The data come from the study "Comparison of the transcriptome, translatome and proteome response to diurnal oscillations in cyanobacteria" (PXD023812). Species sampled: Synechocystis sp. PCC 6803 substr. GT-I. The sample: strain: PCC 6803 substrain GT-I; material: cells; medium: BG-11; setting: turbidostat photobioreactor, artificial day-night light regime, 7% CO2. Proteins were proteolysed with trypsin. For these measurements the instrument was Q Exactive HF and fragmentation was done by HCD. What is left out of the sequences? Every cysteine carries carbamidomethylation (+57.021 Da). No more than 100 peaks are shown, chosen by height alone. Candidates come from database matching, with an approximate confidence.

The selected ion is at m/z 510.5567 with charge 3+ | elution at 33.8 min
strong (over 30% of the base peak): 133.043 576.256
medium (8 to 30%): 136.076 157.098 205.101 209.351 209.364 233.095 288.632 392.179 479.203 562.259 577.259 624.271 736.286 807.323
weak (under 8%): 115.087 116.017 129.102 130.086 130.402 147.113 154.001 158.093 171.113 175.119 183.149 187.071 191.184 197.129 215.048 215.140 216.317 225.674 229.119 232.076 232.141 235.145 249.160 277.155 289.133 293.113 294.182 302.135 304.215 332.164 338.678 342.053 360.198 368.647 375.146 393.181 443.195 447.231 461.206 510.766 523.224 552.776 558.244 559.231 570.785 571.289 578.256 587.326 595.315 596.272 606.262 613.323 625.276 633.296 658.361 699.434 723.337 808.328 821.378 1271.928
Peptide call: TMVEYVACPSCGR (prob. 0.99)
Modified residues: only the fixed ones
Molecular formula: C62H100N18O21S3
Backbone bonds with an ion: 10 of 12
Source protein: 4-hydroxy-3-methylbut-2-en-1-yl diphosphate synthase (ferredoxin) (ispG, P73672)
Peak identities: 133.043 -> immonium C(cam) | 136.076 -> immonium Y | 158.093 -> y1-17 | 171.113 -> internal VA | 175.119 -> y1 | 205.101 -> a2 | 229.119 -> internal VE | 232.076 -> internal AC | 232.141 -> y2 | 233.095 -> b2 | 288.632 -> y5(2+) | 289.133 -> y5(2+) M+1 | 293.113 -> internal EY | 332.164 -> b3 | 368.647 -> y6(2+) | 375.146 -> y3-17 | 392.179 -> internal VEY | 393.181 -> internal VEY M+1 | 443.195 -> b4-18 | 461.206 -> b4 | 479.203 -> y4 | 523.224 -> internal MVEY | 558.244 -> y5-18 | 559.231 -> y5-17 | 576.256 -> y5 | 577.259 -> y5 M+1 | 596.272 -> a5 | 606.262 -> b5-18 | 624.271 -> b5 | 625.276 -> b5 M+1 | 723.337 -> b6 | 736.286 -> y6 | 807.323 -> y7 | 808.328 -> y7 M+1